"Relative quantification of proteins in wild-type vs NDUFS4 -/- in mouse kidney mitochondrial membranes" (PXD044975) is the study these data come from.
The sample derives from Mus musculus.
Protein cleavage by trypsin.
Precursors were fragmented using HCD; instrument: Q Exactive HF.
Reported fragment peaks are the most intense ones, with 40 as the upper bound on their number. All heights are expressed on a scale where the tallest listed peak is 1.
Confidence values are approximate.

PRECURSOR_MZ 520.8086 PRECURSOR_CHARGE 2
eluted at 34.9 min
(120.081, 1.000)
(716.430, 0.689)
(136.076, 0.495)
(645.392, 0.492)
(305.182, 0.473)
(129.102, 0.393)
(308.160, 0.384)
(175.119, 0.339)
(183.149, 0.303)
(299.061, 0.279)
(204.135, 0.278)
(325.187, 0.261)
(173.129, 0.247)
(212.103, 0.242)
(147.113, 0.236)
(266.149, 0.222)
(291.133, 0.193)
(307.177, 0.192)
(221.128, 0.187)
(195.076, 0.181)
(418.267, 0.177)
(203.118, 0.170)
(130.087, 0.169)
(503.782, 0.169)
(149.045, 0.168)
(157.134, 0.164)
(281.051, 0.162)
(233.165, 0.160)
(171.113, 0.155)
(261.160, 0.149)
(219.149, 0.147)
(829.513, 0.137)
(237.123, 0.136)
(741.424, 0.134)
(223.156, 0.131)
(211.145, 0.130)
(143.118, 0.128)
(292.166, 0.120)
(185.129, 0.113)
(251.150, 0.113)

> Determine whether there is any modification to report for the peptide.
None.

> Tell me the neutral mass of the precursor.
A neutral mass of 1039.603 Da follows from (m/z − 1.00728) × 2.

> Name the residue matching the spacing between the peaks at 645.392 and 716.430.
It works out to 71.038, which fits alanine (A) (residue mass 71.037).

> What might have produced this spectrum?
#1 NPLAGGLLTGK (prob. 99%)

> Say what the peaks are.
  147.113 y1+
  204.135 y2+
  305.182 y3+
  418.267 y4+
  645.392 y7+
  716.430 y8+
  829.513 y9+
  212.103 b2+
  325.187 b3+
  129.102 y1-H2O+
  130.087 y1-NH3+
  195.076 b2-NH3+
  307.177 b3-H2O+
  308.160 b3-NH3+

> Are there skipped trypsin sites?
No site was missed.

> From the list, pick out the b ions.
b2 and b3.

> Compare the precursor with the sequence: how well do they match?
The theoretical m/z is 520.8086, which gives an error of +0.1 ppm.

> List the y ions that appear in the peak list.
y1, y2, y3, y4, y7, y8 and y9.